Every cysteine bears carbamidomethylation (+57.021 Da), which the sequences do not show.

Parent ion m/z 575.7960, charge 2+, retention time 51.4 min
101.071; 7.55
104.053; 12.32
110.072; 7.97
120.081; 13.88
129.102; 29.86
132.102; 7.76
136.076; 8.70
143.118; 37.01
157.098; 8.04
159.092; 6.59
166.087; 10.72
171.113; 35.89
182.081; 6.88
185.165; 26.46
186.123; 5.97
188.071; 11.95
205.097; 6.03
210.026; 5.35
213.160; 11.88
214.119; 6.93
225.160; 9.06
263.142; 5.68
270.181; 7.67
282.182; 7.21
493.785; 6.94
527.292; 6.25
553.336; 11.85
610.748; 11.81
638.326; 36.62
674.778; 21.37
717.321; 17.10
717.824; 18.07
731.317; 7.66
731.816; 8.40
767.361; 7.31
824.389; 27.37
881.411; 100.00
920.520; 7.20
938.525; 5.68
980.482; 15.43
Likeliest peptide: GLVGGEGGRTTF [very strong]
Elemental formula: C49H79N15O17
Mass error: -0.3 ppm
Backbone bonds with an ion: 6 of 11
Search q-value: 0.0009
Observed mass: 1149.577 Da
Fragment matches: 881.411: y9 | 143.118: a2 | 638.326: y6 | 171.113: b2 | 129.102: VG-CO internal | 824.389: y8 | 185.165: LV-CO internal | 980.482: y10 | 120.081: imm(F) | 213.160: LV internal | 166.087: y1 | 157.098: VG internal | 270.181: b3 | 767.361: y7 | 214.119: VGG internal

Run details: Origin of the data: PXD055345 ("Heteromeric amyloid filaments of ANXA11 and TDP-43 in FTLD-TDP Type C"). Sample: Homo sapiens. Sarkosyl-insoluble filaments were extracted from cortex of individuals with FTLD-TDP Type C and analysed by chymotryptic peptide mass spectrometry. The aim was to identify the proteins that make up the filaments, including ANXA11 together with TDP-43. Runs are STAGE-tip peptide fractions from two individuals. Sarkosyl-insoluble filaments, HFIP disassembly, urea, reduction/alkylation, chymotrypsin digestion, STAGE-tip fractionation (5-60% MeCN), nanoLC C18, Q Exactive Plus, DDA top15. Sample details: material: prefrontal cortex, sarkosyl-insoluble filament extract; clinical group: FTLD-TDP type C; extract: sarkosyl-insoluble, chymotrypsin digest; fraction: 2. The peptides come from proteins digested with chymotrypsin. These are HCD spectra acquired on Q Exactive Plus.